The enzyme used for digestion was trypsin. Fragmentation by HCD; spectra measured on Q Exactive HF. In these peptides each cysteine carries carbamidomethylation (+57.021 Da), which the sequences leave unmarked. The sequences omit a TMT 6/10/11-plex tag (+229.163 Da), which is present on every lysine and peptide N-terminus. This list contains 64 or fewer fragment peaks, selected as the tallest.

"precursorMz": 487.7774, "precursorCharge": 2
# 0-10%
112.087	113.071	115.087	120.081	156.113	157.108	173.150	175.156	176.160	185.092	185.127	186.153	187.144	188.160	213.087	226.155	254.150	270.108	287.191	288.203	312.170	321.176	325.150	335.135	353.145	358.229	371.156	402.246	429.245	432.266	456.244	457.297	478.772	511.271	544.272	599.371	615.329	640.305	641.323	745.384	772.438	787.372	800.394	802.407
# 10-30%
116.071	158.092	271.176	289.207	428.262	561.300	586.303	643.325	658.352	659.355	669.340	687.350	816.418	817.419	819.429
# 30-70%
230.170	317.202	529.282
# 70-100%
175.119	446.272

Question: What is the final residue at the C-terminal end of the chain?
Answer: Arginine (R).

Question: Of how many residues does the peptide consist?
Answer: The peptide is 7 residues long.

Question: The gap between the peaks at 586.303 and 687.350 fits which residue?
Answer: Gap: 101.047 | Match: threonine (T) | Residue mass: 101.048

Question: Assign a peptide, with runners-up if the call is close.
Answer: SPN[Deamidated]GTIR
ID confidence: 0.99

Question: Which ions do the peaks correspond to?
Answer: 175.119: y1 | 288.203: y2 | 446.272: y4 | 561.300: y5 | 658.352: y6 | 317.202: b1 | 529.282: b3 | 586.303: b4 | 687.350: b5 | 157.108: y1-H2O | 158.092: y1-NH3 | 271.176: y2-NH3 | 428.262: y4-H2O | 429.245: y4-NH3 | 544.272: y5-NH3 | 641.323: y6-NH3 | 511.271: b3-H2O | 669.340: b5-H2O | 289.207: a1 | 659.355: a5 | 478.772: prec-H2O 2+ | 185.092: PN[Deamidated]-CO internal | 213.087: PN[Deamidated] internal | 270.108: PN[Deamidated]G internal | 371.156: PN[Deamidated]GT internal | 112.087: immonium R-NH3 | 230.170: cleaved tag

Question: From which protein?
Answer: Isocitrate dehydrogenase [NADP], mitochondrial (IDH2, P48735), residues 134 to 140 (not unique: other genes encoding it, 1).

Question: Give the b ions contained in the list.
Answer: b1, b3, b4 and b5.

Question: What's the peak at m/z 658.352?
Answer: The ion y6 gives the peak at m/z 658.352; it corresponds to the last 6 residues (PNGTIR), charge 1+.